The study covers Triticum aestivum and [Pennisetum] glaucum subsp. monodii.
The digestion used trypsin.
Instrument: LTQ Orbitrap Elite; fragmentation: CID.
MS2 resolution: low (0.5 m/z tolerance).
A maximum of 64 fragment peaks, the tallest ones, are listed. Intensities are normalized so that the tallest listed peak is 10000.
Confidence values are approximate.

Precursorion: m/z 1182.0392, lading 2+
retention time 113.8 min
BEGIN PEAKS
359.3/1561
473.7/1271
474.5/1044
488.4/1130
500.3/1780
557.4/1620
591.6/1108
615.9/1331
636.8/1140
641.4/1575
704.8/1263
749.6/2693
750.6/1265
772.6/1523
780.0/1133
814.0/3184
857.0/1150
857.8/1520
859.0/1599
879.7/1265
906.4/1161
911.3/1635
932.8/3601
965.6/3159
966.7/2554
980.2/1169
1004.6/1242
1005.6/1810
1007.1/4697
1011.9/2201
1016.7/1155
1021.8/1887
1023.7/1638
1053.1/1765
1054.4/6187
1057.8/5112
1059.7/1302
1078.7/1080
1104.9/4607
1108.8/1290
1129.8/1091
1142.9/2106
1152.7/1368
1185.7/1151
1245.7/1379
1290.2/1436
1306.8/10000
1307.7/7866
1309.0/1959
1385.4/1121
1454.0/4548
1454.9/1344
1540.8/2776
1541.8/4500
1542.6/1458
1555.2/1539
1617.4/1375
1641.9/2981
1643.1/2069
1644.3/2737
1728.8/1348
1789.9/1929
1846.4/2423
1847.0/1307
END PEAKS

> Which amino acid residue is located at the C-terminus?
Arginine (R).

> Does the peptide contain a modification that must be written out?
No, none to report.

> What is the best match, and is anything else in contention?
ESDWGFTSFMPLSELYNPSR [98%]

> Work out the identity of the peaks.
1306.8 → y11
1307.7 → y11 isotope
1057.8 → b9
1454.0 → y12
965.6 → y8
1641.9 → y14
1540.8 → y13
749.6 → y6
1643.1 → y14 isotope
500.3 → b4-H2O
557.4 → b5-H2O
359.3 → y3
1454.9 → y12 isotope
750.6 → y6 isotope
1016.7 → y17++
1078.7 → y9

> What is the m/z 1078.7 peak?
m/z 1078.7 is due to y9, that is, the last 9 residues (LSELYNPSR), charge 1+.

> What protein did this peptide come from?
ubiquitinyl hydrolase 1 (CAMPLR22A2D_LOCUS2447, A0A9R1ETA9, Triticum aestivum), residues 149 to 168 (other genes whose proteins hold it: 8).